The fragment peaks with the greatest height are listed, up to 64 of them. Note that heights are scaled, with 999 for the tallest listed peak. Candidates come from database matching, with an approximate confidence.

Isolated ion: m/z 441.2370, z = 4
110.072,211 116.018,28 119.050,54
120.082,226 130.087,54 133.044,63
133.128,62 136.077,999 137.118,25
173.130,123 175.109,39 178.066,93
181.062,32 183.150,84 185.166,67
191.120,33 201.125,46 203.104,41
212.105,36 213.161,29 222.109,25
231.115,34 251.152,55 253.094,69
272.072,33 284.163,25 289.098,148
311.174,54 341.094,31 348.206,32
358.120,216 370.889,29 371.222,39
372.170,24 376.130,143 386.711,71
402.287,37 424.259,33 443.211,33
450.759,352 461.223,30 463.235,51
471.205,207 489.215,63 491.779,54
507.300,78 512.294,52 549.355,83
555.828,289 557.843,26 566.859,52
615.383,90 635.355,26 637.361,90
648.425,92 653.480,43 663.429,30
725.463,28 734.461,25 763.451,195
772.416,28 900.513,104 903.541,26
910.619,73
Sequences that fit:
- C[Carbamidomethyl]QSIYPLHDVFVRK: 99%
Mods: carbamidomethylation on C1
Formula: C80H124N22O21S
Intensity explained: 73%
Bond coverage: 10 of 13
From protein: Small ribosomal subunit protein eS1 (RPS3A, P61247)
Observed mass: 1760.919 Da
Residues whose order the peaks leave open: C1-Q2, V12-K14
Peak identities: 402.29 -> y3 | 549.36 -> y4 | 648.43 -> y5 | 763.45 -> y6 | 900.51 -> y7 | 450.76 -> y7²⁺ | 507.30 -> y8²⁺ | 555.83 -> y9²⁺ | 370.89 -> y9³⁺ | 637.36 -> y10²⁺ | 289.10 -> b2 | 376.13 -> b3 | 489.22 -> b4 | 130.09 -> y1-NH3 | 272.07 -> b2-NH3 | 358.12 -> b3-H2O | 471.21 -> b4-H2O | 133.04 -> a1 | 461.22 -> a4 | 173.13 -> SI-CO internal | 201.13 -> SI internal | 251.15 -> LH internal | 253.09 -> HD internal | 348.21 -> PLH internal | 463.24 -> PLHD internal | 110.07 -> immonium H | 120.08 -> immonium F | 136.08 -> immonium Y | 371.22 -> y9³⁺ M+1

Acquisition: The sample was taken from Homo sapiens. Sample conditions: extract: whole proteome; method: triplex SILAC (light/medium/heavy), basic reversed-phase fractionation, Q Exactive; silac mix: light DMSO, medium lenalidomide 1 uM, heavy lenalidomide 10 uM; fraction: 20. Method used for fragmentation: HCD.